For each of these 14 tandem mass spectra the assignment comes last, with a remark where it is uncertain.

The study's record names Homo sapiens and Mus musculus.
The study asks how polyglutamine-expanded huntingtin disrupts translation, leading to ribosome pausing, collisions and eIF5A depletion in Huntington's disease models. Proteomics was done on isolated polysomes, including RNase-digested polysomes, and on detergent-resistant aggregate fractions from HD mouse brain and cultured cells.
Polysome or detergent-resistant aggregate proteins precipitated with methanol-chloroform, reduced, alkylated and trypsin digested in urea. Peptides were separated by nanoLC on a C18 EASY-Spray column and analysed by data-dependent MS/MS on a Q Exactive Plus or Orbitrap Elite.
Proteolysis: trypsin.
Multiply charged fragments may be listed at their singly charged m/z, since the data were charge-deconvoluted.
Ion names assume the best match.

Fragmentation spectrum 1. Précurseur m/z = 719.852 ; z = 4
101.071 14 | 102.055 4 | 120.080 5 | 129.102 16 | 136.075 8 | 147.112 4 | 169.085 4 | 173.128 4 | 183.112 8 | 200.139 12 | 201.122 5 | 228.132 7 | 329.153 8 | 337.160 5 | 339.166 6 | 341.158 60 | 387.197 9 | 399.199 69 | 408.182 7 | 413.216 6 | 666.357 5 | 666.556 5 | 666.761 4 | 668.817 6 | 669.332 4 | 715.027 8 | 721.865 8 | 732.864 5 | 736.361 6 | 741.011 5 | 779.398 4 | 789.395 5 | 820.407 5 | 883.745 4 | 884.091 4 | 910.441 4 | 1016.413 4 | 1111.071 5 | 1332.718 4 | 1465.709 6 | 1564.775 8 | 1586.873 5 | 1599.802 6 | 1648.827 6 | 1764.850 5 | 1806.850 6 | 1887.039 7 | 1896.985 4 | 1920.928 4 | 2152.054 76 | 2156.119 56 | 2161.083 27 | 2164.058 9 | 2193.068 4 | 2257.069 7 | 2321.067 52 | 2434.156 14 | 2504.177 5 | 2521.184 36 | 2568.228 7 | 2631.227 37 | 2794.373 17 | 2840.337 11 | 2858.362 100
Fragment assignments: no assignments
Proposed peptide: unassigned

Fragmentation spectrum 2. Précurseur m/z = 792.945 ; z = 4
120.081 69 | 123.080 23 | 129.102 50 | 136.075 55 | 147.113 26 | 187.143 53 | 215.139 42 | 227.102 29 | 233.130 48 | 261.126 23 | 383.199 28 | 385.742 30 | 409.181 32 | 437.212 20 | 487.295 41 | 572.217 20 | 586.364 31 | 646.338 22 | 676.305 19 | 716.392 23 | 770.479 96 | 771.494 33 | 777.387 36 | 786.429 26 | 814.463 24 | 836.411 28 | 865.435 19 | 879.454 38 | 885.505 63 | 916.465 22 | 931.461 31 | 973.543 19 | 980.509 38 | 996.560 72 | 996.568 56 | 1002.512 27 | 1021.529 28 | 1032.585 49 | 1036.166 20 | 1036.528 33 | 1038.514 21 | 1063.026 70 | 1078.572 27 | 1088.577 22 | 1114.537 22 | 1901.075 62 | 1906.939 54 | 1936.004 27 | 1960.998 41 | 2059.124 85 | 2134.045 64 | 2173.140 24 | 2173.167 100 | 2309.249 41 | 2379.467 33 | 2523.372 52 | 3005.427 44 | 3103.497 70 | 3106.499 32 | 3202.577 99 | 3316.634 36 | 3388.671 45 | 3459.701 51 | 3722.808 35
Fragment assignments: no assignments
Proposed peptide: none found

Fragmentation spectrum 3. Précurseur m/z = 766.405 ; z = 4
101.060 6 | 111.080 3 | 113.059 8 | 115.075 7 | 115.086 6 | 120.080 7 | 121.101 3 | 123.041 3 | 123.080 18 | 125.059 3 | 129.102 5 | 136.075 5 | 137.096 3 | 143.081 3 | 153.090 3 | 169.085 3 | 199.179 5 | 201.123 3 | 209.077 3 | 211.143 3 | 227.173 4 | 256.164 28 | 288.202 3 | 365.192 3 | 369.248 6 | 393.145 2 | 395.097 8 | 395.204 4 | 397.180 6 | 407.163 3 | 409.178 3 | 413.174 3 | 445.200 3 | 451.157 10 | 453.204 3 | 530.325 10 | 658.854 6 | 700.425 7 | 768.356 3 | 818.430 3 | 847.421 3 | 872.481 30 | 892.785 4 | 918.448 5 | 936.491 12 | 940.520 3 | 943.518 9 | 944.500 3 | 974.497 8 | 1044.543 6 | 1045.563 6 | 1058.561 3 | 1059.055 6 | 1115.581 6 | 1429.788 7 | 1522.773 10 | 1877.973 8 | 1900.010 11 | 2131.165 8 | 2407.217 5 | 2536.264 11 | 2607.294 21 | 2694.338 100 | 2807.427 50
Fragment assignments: no assignments
Proposed peptide: unidentified

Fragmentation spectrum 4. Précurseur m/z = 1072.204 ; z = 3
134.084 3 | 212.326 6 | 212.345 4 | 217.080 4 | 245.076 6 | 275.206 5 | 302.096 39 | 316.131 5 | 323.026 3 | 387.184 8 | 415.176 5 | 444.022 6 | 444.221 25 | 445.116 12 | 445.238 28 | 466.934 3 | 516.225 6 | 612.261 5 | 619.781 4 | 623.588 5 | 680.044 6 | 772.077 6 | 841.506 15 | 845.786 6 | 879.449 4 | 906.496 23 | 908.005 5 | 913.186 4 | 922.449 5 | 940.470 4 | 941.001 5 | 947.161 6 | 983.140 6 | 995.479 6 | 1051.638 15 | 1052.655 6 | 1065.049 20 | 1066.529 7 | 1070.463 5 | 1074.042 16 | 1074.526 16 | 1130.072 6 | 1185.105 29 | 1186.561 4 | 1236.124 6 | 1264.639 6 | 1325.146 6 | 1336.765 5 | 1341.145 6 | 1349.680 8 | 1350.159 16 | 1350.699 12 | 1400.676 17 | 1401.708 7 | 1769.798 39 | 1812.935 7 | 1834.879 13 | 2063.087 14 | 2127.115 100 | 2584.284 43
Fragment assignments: 275.206 = y2 +KK, 841.506 = y7, 1051.638 = y9 +PL, 1336.765 = y12 +GVE, 906.496 = y16++, 2127.115 = y19 +PAM(+15.99), 1185.105 = y21++ +LE, 2584.284 = y24 +GGT, 1349.680 = y25++ +N, 245.076 = b2 +DE, 302.096 = b3 +G, 415.176 = b4 +L, 516.225 = b5 +T, 2063.087 = y19-CH4SO, 1341.145 = y25-NH3++, 612.261 = b6-H2O, 1070.463 = b11-NH3, 217.080 = a2, 387.184 = a4, 316.131 = internal-PAM(+15.99)
Proposed peptide: DEGLTNGGTLEPAM(+15.99)PNTYGVEPLPQEVLKK at M+1
ID confidence: very likely, 85%
Alternatives: DEGLTN(+0.98)GGTLEPAM(+15.99)PNTYGVEPLPQEVLKK [long shot, 5%]
The extra dalton could be deamidation or an isotope peak.
Calculated monoisotopic mass: 3212.5911 Da
Cleavages seen: 12 of 29
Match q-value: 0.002
From protein: DNA replication licensing factor MCM2 (Mcm2, P97310)
Location: 693-722
Protein's organism: Mus musculus

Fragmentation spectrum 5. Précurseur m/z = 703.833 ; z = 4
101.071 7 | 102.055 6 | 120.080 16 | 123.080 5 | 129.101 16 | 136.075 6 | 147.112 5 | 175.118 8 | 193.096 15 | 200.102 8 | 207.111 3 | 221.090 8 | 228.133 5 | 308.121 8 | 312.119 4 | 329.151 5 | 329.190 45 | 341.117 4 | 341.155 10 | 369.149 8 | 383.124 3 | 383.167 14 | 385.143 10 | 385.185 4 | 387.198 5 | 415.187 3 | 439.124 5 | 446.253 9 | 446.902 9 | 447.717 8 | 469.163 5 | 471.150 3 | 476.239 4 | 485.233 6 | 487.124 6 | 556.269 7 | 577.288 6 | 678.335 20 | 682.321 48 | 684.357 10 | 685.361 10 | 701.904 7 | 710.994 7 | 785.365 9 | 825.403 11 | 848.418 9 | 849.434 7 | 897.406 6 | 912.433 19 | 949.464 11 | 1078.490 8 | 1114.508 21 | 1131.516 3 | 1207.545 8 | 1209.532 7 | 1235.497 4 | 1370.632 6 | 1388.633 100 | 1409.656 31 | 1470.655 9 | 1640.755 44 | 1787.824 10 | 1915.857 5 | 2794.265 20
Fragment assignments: no assignments
Proposed peptide: no confident match

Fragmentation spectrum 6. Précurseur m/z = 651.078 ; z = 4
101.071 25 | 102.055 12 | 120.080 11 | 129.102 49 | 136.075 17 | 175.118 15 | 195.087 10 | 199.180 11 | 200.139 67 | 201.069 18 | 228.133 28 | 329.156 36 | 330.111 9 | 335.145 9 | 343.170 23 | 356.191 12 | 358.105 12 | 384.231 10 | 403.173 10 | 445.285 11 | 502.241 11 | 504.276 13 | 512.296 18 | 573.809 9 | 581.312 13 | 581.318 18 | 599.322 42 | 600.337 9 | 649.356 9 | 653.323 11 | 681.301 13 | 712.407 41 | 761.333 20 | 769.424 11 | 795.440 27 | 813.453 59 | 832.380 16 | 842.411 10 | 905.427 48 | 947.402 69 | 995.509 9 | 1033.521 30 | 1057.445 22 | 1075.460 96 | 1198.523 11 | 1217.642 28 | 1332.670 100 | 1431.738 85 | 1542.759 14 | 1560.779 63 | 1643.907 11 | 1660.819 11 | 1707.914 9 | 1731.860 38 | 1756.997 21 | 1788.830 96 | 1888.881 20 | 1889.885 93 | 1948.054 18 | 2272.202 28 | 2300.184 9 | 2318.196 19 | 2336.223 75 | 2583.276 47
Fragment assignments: no assignments
Proposed peptide: unassigned

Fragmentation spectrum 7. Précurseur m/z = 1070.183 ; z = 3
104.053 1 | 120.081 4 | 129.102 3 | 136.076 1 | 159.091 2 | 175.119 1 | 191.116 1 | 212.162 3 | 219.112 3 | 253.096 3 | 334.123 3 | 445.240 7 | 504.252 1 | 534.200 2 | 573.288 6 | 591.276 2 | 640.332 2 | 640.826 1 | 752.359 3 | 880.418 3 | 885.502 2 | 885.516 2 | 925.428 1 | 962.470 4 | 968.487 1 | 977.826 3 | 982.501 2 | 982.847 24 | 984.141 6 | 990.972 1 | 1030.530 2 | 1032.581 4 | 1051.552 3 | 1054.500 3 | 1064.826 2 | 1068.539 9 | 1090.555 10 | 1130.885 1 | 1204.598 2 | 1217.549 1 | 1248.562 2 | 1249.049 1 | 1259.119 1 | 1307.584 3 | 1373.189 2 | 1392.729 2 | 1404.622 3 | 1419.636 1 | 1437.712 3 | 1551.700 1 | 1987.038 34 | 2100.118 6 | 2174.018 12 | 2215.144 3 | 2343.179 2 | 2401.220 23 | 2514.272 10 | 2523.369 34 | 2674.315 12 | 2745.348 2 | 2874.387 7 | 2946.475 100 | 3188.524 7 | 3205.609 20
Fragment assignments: 1987.038 = y18, 2100.118 = y19 +L, 2215.144 = y20 +D, 2401.220 = y22 +GE, 2514.272 = y23 +L, 2674.315 = y24 +C(+57.02), 2745.348 = y25 +A, 1373.189 = y25++, 2874.387 = y26 +E, 1437.712 = y26++, 334.123 = b2 +WM(+15.99), 534.200 = b4 +EA, 129.102 = y1-H2O, 104.053 = imm. M, 136.076 = imm. Y, 159.091 = imm. W
Proposed peptide: WM(+15.99)EAC(+57.02)LGEDLPPTTELEEGLRNGVYLAK at M+1
ID confidence: likely, 80%
Alternatives: W(+15.99)MEAC(+57.02)LGEDLPPTTELEEGLRNGVYLAK at M+1 [long shot, 10%]
The site of the modification is ambiguous.

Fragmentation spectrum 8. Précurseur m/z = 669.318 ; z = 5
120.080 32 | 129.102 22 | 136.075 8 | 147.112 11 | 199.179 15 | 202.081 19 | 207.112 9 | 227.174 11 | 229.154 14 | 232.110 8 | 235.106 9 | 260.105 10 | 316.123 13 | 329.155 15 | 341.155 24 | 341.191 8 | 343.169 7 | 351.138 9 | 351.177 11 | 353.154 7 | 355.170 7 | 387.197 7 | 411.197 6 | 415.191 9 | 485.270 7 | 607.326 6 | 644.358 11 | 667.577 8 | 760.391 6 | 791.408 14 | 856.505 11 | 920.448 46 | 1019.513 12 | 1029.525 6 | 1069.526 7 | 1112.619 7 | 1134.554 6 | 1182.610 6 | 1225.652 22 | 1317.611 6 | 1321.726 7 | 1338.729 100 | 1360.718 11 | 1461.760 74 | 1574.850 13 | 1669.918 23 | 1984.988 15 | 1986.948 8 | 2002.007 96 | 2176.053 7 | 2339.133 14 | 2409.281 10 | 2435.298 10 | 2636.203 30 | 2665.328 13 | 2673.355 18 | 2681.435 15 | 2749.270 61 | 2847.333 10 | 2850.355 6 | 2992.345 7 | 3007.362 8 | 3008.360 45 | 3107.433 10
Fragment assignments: 147.112 = y1 +K, 1069.526 = y9, 1182.610 = y10 +I, 2636.203 = y23, 2749.270 = y24 +L, 3008.360 = y26 +C(+57.02)V, 3107.433 = y27 +V, 235.106 = b2 +FS, 129.102 = y1-H2O, 207.112 = a2, 120.080 = imm. F
Proposed peptide: FSVC(+57.02)VLGDQQHC(+57.02)DEAKAVDIPHM(+15.99)DIEALK at M+1
ID confidence: likely, 65%
Alternatives: none

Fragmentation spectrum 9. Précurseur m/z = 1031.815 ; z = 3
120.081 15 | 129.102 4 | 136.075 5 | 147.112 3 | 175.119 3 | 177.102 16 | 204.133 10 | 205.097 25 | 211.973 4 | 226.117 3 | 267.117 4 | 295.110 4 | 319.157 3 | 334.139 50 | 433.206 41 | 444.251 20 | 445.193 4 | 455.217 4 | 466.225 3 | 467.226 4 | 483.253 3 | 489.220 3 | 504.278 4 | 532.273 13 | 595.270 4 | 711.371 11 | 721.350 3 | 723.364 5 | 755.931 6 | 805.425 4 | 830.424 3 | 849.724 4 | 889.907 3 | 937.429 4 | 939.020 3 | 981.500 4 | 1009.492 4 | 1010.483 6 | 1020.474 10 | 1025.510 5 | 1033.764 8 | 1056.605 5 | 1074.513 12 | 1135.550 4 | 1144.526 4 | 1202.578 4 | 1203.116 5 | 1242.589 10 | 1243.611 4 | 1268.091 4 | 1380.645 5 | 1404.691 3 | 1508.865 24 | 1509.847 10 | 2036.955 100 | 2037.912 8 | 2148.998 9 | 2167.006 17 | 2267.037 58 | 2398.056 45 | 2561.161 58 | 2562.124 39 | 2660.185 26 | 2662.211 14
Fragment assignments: 147.112 = y1 +K, 204.133 = y2 +G, 319.157 = y3 +D, 466.225 = y4 +F, 595.270 = y5 +E, 2036.955 = y16, 2267.037 = y18 +TE, 2398.056 = y19 +M, 2561.161 = y20 +Y, 2660.185 = y21 +V, 205.097 = b2 +GF, 334.139 = b3 +E, 433.206 = b4 +V, 532.273 = b5 +V, 129.102 = y1-H2O, 177.102 = a2, 504.278 = a5, 267.117 = internal-YM-CO, 295.110 = internal-YM, 120.081 = imm. F, 136.075 = imm. Y
Proposed peptide: GFEVVYMTEPIDEYC(+57.02)VQQLK(+68.03)EFDGK at M+1
ID confidence: very likely, 90%
Alternatives: none
Calculated monoisotopic mass: 3091.4195 Da
Cleavages seen: 12 of 24

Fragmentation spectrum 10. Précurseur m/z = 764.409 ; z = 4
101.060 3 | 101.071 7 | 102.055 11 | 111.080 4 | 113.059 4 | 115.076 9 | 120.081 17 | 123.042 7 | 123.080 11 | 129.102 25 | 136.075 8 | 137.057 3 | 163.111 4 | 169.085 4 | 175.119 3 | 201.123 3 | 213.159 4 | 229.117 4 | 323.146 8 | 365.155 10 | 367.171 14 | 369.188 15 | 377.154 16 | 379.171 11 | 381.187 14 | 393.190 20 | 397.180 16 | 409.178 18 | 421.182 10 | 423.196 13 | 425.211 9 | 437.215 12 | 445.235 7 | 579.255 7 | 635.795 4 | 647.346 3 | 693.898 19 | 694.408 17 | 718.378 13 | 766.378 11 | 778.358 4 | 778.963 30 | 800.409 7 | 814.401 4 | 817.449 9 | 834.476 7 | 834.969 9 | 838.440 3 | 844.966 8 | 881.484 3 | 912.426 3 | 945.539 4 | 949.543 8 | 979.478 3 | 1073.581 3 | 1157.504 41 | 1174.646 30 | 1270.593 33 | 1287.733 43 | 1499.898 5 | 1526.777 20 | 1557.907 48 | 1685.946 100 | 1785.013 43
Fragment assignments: no assignments
Proposed peptide: no confident match

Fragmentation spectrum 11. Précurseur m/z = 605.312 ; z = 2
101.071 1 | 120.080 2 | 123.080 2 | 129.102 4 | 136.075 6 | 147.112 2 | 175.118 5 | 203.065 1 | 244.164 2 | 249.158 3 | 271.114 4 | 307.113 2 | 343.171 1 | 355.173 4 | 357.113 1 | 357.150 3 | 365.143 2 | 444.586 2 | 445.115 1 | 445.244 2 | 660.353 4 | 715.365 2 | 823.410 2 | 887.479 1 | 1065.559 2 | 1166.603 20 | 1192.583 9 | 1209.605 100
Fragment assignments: 175.118 = y1 +R, 1065.559 = y9, 365.143 = b3 +(+43.01)-TYG, 715.365 = y6-NH3, 136.075 = imm. Y
Proposed peptide: (+43.01)-TYGIC(+57.02)GAIRR
ID confidence: toss-up, 40%
Alternatives: none

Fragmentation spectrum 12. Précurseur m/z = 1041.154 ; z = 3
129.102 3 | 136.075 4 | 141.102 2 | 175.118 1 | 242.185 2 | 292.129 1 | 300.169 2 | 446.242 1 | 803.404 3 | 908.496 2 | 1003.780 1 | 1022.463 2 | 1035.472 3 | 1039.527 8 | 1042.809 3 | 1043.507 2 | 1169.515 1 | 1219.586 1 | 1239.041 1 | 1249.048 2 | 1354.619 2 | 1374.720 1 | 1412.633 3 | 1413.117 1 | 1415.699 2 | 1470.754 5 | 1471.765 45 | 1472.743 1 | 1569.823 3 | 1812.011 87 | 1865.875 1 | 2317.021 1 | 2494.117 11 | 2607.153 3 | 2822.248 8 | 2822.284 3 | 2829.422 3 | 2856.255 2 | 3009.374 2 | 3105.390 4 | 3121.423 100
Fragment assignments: 175.118 = y1 +R, 1022.463 = y8, 1169.515 = y18++, 2494.117 = y20 +GV, 2607.153 = y21 +L, 1354.619 = y22++ +T, 2822.284 = y23 +N, 300.169 = b2 +LW, 1239.041 = y20-NH3++, 1035.472 = parent-NH3+++, 3121.423 = parent, 136.075 = imm. Y
Proposed peptide: LWNTLGVC(+57.02)K(+68.03)YTVQDESHSEWVSC(+57.02)VR
ID confidence: long shot, 25%
Alternatives: none

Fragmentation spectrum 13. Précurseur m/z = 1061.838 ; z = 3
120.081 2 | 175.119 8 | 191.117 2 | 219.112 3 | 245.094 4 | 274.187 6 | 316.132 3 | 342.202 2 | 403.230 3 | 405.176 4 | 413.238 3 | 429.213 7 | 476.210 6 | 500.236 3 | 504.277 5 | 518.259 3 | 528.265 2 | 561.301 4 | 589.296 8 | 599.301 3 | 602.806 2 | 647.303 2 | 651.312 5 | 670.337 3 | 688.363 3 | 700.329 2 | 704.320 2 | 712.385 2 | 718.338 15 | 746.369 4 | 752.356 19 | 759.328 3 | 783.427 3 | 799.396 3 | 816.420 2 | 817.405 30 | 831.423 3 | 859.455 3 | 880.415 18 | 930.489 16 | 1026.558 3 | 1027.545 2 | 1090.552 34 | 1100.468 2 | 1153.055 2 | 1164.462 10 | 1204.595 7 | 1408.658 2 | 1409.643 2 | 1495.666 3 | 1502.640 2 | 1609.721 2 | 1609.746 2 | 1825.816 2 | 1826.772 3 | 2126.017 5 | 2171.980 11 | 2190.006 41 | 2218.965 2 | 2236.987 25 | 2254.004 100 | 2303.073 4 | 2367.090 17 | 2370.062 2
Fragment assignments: 175.119 = y1 +R, 274.187 = y2 +V, 403.230 = y3 +E, 504.277 = y4 +T, 1408.658 = y12, 1495.666 = y13 +S, 1609.721 = y14 +N, 1825.816 = y16 +SE, 2254.004 = y20, 2367.090 = y21 +I, 219.112 = b2 +AF, 405.176 = b4 +AD, 476.210 = b5 +A, 589.296 = b6 +L, 718.338 = b7 +E, 817.405 = b8 +V, 930.489 = b9 +I, 1027.545 = b10 +P, 2190.006 = y20-CH4SO, 2236.987 = y20-NH3, 700.329 = b7-H2O, 799.396 = b8-H2O, 2303.073 = b22-NH3, 191.117 = a2, 561.301 = a6, 245.094 = internal-PM(+15.99), 316.132 = internal-PM(+15.99)A, 342.202 = internal-LEV, 413.238 = internal-ALEV, 429.213 = internal-IPM(+15.99)A, 120.081 = imm. F
Proposed peptide: AFADALEVIPM(+15.99)ALSENSGM(+31.99)NPIQTMTEVR
ID confidence: toss-up, 60%
Alternatives: AFADALEVIPM(+15.99)ALSENSGMNPIQTM(+31.99)TEVR [long shot, 30%]
The site of the modification is ambiguous.

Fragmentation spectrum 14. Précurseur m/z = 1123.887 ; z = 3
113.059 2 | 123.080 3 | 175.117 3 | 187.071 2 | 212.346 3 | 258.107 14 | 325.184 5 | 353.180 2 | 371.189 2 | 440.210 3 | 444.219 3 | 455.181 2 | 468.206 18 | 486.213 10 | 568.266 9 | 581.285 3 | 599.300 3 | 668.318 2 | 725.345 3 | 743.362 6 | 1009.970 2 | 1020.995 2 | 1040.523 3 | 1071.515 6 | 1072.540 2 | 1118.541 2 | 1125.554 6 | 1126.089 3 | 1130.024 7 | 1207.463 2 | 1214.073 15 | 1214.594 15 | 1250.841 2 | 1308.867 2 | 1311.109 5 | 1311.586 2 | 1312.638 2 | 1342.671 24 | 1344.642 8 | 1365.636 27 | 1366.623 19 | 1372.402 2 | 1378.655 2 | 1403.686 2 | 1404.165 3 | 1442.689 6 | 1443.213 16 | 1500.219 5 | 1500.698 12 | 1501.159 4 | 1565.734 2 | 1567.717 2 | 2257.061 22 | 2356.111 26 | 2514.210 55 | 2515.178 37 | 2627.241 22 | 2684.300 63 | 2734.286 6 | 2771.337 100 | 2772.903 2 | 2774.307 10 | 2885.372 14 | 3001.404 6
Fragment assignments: 175.117 = y1 +R, 1365.636 = y10, 1565.734 = y12 +SI, 1020.995 = y16++, 1071.515 = y17++ +T, 2257.061 = y18 +D, 2356.111 = y19 +V, 1214.073 = y20++ +A, 2514.210 = y21 +S, 2627.241 = y22 +L, 2684.300 = y23 +G, 1342.671 = y23++, 2771.337 = y24 +S, 1442.689 = y25++ +L, 1500.219 = y26++ +D, 187.071 = b2 +EG, 258.107 = b3 +A, 371.189 = b4 +L, 486.213 = b5 +D, 599.300 = b6 +L, 743.362 = b8 +SG, 353.180 = b4-H2O, 468.206 = b5-H2O, 581.285 = b6-H2O, 668.318 = b7-H2O, 725.345 = b8-H2O
Proposed peptide: EGALDLSGLSAVDTSQLFSIPKDFW(+31.99)EQEVR
ID confidence: likely, 75%
Alternatives: none